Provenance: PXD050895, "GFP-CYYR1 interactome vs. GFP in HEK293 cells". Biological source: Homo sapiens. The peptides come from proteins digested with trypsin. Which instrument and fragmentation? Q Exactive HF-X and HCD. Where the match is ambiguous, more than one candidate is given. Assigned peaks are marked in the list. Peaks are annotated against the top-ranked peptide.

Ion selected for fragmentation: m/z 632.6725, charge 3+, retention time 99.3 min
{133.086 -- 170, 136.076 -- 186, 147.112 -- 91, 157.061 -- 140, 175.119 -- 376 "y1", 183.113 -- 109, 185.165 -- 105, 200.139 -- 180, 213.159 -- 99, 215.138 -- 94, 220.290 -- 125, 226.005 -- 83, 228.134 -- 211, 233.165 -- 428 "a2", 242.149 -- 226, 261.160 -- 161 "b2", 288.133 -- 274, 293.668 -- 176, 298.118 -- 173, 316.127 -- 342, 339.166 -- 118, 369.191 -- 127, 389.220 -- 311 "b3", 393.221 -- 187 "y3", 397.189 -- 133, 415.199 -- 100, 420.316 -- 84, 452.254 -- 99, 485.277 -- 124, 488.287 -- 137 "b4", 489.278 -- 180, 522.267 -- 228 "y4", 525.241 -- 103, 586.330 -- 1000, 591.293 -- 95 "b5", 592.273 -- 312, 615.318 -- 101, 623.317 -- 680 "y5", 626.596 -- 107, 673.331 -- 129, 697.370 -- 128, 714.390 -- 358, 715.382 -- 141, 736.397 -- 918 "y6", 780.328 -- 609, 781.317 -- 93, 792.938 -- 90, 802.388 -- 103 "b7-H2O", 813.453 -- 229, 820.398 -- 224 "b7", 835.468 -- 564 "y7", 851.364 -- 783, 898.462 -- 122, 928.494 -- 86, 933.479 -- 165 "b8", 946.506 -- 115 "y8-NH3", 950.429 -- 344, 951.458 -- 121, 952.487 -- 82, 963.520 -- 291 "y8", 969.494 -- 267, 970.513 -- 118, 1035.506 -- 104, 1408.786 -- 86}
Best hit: FIQVCTQLQVLTEAFR (0.99)
PTMs: none; Elemental formula: C86H138N22O24S; Monoisotopic mass: 1894.9975 Da; Mass error: -1.0 ppm; Matched intensity: 35%; Bond coverage: 12 of 15; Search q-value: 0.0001; From protein: Peflin (PEF1, Q9UBV8); Residues: 243-258; Precursor neutral mass: 1894.996 Da; Order not fixed by the main ion series: F1-I2, T6-Q7, A14-F15